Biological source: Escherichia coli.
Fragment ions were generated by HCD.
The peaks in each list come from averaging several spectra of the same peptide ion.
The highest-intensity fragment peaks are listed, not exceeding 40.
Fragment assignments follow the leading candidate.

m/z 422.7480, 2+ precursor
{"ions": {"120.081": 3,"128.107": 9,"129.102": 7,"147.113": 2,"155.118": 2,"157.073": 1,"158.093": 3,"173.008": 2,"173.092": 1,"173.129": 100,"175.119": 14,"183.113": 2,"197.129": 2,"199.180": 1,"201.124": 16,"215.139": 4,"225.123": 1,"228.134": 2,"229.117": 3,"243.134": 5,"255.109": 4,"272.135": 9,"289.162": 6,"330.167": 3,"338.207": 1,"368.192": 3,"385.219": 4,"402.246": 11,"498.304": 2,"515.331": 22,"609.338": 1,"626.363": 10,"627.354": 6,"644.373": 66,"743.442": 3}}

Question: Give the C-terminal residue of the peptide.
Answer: It is arginine (R).

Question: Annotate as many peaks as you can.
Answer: 175.119 [y(1) +R], 289.162 [y(2) +N], 402.246 [y(3) +L], 515.331 [y(4) +L], 644.373 [y(5) +E], 743.442 [y(6) +V], 201.124 [b(2) +TV], 330.167 [b(3) +E], 158.093 [y(1)-NH3], 272.135 [y(2)-NH3], 385.219 [y(3)-NH3], 498.304 [y(4)-NH3], 626.363 [y(5)-H2O], 183.113 [b(2)-H2O], 173.129 [a(2)], 215.139 [internal EL-CO], 225.123 [internal EL-H2O], 228.134 [internal LN], 229.117 [internal VE], 243.134 [internal EL]

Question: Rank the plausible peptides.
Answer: TVELLNR - 0.99

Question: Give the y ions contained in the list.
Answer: y1, y2, y3, y4, y5 and y6.

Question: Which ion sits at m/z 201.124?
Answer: The signal at m/z 201.124 is annotated b(2): the first 2 residues (TV), charge 1+.

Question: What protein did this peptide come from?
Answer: DNA protection during starvation protein (dps, P0ABT2), residues 29 to 35.

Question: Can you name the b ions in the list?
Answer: b2 and b3.